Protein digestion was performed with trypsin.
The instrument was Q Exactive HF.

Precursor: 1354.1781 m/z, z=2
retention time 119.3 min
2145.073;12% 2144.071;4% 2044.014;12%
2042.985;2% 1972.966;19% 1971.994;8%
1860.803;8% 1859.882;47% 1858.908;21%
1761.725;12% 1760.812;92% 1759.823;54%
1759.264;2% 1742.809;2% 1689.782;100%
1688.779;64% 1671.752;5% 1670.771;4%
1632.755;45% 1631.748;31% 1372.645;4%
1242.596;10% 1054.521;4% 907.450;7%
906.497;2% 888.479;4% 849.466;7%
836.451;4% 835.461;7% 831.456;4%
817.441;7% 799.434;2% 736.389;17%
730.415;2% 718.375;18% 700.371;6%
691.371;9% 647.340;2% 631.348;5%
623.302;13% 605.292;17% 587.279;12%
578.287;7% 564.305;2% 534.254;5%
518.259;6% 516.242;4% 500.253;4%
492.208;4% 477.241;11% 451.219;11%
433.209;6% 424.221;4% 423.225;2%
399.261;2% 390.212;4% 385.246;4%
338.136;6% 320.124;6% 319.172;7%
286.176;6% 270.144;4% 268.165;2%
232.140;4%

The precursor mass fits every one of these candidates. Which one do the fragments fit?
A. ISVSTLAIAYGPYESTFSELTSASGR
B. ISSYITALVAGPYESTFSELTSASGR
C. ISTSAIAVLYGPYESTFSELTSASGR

Choice B, ISSYITALVAGPYESTFSELTSASGR.

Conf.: high
Fragment ions: y2+ 232.140, internal-ITA-H2O 268.165, b3-H2O+ 270.144, internal-ITA 286.176, y3+ 319.172, internal-SSY-H2O 320.124, internal-SSY 338.136, internal-TALV 385.246, y4+ 390.212, internal-ITAL 399.261, a4+ 423.225, b4-H2O+ 433.209, b4+ 451.219, y5+ 477.241, b5+ 564.305, y6+ 578.287, b6-H2O+ 647.340, y7+ 691.371, b7-H2O+ 718.375, b7+ 736.389, b8-H2O+ 831.456, b8+ 849.466, y9+ 907.450, y10+ 1054.521, y12+ 1242.596, y15+ 1631.748, y15+ isotope 1632.755, y16-H2O+ 1670.771, y16-NH3+ 1671.752, y16+ 1688.779, y16+ isotope 1689.782, y17-NH3+ 1742.809, y17+ 1759.823, y17+ isotope 1760.812, y18+ 1858.908, y19+ 1971.994, y20+ 2042.985, y21+ 2144.071